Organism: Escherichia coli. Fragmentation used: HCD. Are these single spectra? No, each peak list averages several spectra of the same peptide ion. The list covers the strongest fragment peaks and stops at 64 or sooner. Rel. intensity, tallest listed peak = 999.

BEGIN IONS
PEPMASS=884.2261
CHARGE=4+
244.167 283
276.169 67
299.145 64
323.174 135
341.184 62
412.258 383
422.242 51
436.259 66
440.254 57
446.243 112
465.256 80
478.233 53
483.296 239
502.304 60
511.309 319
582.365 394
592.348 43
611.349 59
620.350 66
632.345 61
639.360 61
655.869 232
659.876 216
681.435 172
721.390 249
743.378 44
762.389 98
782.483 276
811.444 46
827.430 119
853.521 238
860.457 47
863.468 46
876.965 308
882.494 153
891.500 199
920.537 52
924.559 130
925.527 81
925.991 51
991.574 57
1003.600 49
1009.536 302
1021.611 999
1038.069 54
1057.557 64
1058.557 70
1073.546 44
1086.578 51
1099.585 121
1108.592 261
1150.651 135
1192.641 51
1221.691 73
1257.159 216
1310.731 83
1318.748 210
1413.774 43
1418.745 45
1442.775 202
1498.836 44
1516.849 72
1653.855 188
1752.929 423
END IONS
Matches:
1) KRPEQPALATFAMPDVPPAPTPAEPAATVVAPAPK - confident
Elemental formula: C161H257N41O46S
Intensity explained: 79%
Fragment ions:
m/z 244.17: y2
m/z 412.26: y4
m/z 483.30: y5
m/z 582.37: y6
m/z 681.44: y7
m/z 782.48: y8
m/z 853.52: y9
m/z 924.56: y10
m/z 1021.61: y11
m/z 1150.65: y12
m/z 1221.69: y13
m/z 611.35: y13^2
m/z 1318.75: y14
m/z 659.88: y14^2
m/z 1516.85: y16
m/z 891.50: y19^2
m/z 639.36: b5
m/z 920.54: b8
m/z 991.57: b9
m/z 620.35: b11^2
m/z 1310.73: b12
m/z 655.87: b12^2
m/z 721.39: b13^2
m/z 1653.86: b15
m/z 827.43: b15^2
m/z 1752.93: b16
m/z 876.97: b16^2
m/z 1009.54: b19^2
m/z 1108.59: b21^2
m/z 1192.64: b23^2
m/z 1257.16: b24^2
m/z 1003.60: y11-H2O
m/z 502.30: y11-H2O^2
m/z 1498.84: y16-H2O
m/z 882.49: y19-H2O^2
m/z 1038.07: y22-H2O^2
m/z 1099.59: b21-H2O^2
m/z 341.18: PAAT internal
m/z 440.25: PAATV internal